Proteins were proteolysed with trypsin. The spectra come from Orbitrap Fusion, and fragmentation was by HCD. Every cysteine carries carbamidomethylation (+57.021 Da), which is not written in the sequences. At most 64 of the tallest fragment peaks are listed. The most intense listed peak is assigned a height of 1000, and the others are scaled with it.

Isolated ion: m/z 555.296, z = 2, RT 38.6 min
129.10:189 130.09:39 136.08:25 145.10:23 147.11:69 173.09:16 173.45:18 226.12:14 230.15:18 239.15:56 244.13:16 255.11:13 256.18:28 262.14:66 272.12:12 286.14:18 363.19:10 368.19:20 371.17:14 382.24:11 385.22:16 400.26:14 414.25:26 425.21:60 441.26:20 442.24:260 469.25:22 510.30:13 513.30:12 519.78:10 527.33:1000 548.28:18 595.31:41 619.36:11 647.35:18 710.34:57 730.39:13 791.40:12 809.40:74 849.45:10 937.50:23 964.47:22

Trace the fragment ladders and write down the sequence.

The precursor m/z of 555.296 at charge 2+ translates to a neutral mass of 1108.577 Da.

In the y series, reading runs from the C-terminus and begins at water plus a proton (19.018):
y1 147.11: +128.09 = K
y2 262.14: +115.03 = D
y3 425.21: +163.07 = Y
y5 595.31: +170.10 = a gap that could be A + V, or G + L/I
y6 710.34: +115.03 = D
y7 809.40: +99.06 = V
y8 937.50: +128.10 = K
Difference between MH+ and the last y ion: 172.08 = a gap that could be A + T

With a proton (1.007) as the starting point, the b ladder from the N-terminus reads:
b2 173.09: +172.08 = a gap that could be A + T
b4 400.26: +227.17 = a gap that could be K + V

These singly charged ions give only part of the sequence: [172.08]KVD[170.10]YDK.

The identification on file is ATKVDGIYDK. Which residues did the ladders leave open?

172.08 Da is AT, whose residues add up to 172.085.
170.10 Da is GI, whose residues add up to 170.106.
Calculated mass 1108.576 Da; observed 1108.577 Da.

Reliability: very strong, 99%
Peak annotations: 129.10: y1-H2O; 130.09: y1-NH3; 136.08: immonium Y; 145.10: a2; 147.11: y1; 173.09: b2; 244.13: y2-H2O; 262.14: y2; 272.12: internal-VDG; 286.14: internal-DGI; 382.24: b4-H2O; 400.26: b4; 425.21: y3; 469.25: y8²⁺; 519.78: y9²⁺; 595.31: y5; 710.34: y6; 791.40: y7-H2O; 809.40: y7; 937.50: y8
Likely interfering peptide: DRIYVTTDK [z=2] - 363.19: y3; 385.22: b3; 548.28: b4; 647.35: b5; 849.45: b7; 964.47: b8